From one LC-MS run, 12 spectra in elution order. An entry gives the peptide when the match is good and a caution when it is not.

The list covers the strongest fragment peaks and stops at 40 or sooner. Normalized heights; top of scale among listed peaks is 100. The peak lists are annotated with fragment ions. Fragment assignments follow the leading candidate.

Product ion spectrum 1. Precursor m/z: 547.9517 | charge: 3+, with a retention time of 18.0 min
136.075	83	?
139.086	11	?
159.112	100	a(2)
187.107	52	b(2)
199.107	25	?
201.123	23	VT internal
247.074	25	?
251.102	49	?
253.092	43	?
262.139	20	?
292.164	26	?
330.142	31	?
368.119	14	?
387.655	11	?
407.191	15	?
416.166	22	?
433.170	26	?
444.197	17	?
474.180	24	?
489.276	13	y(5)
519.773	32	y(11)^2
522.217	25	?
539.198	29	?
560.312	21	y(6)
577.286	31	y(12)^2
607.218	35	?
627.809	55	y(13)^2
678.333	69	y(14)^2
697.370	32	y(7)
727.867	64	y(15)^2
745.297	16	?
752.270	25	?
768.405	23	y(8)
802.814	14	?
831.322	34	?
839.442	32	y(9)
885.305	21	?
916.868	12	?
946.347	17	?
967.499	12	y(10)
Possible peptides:
  SVVTTDAQAAHAAGVSR with an M+1 precursor - 0.99

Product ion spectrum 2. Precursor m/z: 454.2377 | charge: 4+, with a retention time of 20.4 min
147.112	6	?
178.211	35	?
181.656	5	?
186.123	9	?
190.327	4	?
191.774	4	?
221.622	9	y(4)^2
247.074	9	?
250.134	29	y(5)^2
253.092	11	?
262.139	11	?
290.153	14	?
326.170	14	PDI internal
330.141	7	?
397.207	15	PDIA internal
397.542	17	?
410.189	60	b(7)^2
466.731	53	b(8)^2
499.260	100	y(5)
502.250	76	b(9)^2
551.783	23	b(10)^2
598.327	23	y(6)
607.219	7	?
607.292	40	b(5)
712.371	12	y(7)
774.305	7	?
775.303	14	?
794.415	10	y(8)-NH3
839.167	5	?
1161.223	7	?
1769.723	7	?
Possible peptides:
  ERPSHPDIAVNVGTPS[Dehydrated]R - 0.45
  ERPSHPDIAVNVGT[Dehydrated]PSR - 0.40
  other - 0.15

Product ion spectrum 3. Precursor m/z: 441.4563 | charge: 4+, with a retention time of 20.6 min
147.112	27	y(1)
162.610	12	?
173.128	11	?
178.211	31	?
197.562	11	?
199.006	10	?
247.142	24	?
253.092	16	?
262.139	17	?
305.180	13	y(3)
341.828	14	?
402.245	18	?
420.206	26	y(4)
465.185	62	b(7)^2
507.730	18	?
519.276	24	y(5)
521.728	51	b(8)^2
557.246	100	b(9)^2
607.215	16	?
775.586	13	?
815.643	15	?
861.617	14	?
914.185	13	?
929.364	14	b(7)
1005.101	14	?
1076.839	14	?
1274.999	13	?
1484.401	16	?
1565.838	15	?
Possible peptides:
  C[Pyro-carbamidomethyl]HEHRPELAMVDSAK - 0.65
  other - 0.35

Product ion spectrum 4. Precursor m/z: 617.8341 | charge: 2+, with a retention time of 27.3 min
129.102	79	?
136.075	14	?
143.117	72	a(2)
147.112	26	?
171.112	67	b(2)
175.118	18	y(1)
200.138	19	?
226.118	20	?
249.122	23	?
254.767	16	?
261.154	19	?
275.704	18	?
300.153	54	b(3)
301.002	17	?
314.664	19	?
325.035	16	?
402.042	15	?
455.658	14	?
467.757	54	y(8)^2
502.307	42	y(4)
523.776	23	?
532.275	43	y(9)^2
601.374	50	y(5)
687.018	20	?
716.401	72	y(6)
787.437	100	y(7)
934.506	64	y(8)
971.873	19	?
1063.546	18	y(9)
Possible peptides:
  GLEFADVAQKR with an M+1 precursor - 0.99

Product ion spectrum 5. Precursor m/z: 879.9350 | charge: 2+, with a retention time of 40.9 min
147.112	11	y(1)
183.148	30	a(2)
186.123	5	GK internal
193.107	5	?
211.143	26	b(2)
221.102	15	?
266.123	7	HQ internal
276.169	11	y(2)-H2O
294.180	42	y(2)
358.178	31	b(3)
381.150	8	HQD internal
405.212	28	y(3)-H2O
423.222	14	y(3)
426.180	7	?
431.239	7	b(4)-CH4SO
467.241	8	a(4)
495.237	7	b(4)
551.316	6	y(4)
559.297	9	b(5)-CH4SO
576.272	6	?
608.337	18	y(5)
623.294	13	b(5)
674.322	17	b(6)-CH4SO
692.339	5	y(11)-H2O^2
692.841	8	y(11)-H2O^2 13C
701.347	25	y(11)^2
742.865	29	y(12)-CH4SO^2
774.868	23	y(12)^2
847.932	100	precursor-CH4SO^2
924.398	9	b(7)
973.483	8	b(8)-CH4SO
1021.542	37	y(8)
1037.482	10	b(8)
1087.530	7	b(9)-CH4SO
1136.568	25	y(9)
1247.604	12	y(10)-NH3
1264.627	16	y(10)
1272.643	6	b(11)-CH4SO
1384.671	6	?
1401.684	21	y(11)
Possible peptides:
  PIM[Oxidation]HQDWLNGKEFK - 0.99
Mass error: -0.3 ppm; Termini: one end was not made by the enzyme

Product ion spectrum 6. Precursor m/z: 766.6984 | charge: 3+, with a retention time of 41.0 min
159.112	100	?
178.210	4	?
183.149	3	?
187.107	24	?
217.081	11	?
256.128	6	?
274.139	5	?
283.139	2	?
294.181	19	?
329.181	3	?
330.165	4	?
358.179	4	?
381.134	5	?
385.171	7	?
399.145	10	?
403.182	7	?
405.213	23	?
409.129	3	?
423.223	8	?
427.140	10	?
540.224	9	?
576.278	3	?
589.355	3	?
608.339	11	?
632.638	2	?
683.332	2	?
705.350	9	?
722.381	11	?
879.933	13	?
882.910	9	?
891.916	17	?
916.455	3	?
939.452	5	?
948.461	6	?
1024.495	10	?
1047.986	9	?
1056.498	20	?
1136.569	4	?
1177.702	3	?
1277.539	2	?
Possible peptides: unassigned

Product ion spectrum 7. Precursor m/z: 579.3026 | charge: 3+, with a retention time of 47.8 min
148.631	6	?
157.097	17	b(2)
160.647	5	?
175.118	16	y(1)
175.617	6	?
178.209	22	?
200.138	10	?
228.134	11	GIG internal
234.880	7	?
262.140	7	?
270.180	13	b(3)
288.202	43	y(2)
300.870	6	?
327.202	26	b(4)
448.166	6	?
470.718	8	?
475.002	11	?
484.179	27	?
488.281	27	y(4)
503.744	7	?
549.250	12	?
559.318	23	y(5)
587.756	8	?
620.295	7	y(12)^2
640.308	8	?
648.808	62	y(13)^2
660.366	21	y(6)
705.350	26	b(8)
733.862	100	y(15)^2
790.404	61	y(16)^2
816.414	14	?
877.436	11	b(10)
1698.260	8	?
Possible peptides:
  GVLGIGADTAQATAAELR plus a sodium ion in place of a proton (+21.982 Da), site not determined - 0.90

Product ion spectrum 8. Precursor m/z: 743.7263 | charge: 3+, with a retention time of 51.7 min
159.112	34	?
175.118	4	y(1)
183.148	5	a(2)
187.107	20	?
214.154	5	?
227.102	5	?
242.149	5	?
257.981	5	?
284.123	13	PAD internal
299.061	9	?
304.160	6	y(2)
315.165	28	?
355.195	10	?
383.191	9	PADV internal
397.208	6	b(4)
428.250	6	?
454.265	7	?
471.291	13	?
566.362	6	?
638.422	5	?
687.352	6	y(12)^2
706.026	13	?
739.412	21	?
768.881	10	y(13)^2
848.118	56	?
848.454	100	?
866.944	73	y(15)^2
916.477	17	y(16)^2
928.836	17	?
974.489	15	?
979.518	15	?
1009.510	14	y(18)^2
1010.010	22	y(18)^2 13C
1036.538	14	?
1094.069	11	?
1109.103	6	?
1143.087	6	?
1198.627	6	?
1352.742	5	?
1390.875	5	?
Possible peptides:
  LPADVPVYGLERVEGSIEER with an M+1 precursor - 0.90

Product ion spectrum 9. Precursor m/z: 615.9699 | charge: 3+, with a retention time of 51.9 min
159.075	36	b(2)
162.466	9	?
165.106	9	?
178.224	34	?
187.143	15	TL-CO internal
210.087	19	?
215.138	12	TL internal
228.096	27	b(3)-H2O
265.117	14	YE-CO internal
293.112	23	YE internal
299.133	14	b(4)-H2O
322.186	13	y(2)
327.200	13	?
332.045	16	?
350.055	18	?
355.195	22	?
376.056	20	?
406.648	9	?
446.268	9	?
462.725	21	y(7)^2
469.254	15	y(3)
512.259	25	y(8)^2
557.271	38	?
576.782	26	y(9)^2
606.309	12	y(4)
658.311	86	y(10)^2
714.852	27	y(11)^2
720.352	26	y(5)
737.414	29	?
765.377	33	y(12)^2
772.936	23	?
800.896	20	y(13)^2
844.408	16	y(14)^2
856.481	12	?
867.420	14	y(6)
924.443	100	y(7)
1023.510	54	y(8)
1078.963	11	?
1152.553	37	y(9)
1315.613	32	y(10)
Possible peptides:
  ASSATLYEVGFNHFFR - 0.99
Mass error: +1.8 ppm; Termini: one end was not made by the enzyme

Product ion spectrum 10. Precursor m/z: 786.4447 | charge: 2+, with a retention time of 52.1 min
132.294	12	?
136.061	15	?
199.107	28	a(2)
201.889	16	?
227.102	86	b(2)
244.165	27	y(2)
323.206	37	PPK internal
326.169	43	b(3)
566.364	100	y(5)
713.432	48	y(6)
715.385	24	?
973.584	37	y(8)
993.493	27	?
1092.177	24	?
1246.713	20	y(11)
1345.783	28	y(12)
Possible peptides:
  PEVSSVFIFPPKPK - 0.90
Mass error: -0.7 ppm; Termini: one end was not made by the enzyme

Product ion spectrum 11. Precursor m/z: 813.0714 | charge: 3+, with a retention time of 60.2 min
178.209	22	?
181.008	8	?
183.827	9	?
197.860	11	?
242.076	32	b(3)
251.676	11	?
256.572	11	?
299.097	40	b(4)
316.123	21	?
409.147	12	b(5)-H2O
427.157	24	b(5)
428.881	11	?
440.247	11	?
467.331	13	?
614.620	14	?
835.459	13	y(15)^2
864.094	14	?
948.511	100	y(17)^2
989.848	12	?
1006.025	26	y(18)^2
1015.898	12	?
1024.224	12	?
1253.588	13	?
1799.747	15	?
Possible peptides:
  SN[Ammonia-loss]GGQDPEAGIDFVNKLVTEHVK - 0.35
  other - 0.65

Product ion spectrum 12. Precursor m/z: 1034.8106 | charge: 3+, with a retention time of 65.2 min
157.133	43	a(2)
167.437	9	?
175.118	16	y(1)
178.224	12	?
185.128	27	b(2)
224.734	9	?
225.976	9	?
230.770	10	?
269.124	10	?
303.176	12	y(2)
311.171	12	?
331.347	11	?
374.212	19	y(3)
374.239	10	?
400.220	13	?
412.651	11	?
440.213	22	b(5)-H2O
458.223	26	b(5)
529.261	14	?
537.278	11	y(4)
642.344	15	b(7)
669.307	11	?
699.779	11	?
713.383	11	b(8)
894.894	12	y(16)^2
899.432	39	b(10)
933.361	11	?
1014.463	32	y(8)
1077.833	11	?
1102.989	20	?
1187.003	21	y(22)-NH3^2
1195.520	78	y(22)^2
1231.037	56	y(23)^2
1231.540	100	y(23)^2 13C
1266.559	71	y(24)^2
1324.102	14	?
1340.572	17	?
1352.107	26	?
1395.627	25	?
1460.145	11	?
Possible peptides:
  ALESGLAAGEC[Carbamidomethyl]AIAALQNGGPDDFTNYAQR with a sodium ion in place of a proton (+21.982 Da) (unlocalised) - 0.40
  other - 0.60

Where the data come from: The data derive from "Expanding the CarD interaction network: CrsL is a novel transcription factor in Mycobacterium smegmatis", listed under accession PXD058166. Source organism: Mycolicibacterium smegmatis. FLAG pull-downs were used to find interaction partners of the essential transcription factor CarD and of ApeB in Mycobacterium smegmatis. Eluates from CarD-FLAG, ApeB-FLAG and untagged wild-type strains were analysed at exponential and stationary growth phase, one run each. Sample conditions: material: cells; genotype: wild type (untagged); time: stationary phase (24 h); medium: Middlebrook 7H9 with 0.2% glycerol and 0.05% Tween 80; extract: anti-FLAG immunoprecipitation eluate. Protease for the digest: trypsin. Instrument: Orbitrap Fusion Lumos; fragmentation: HCD.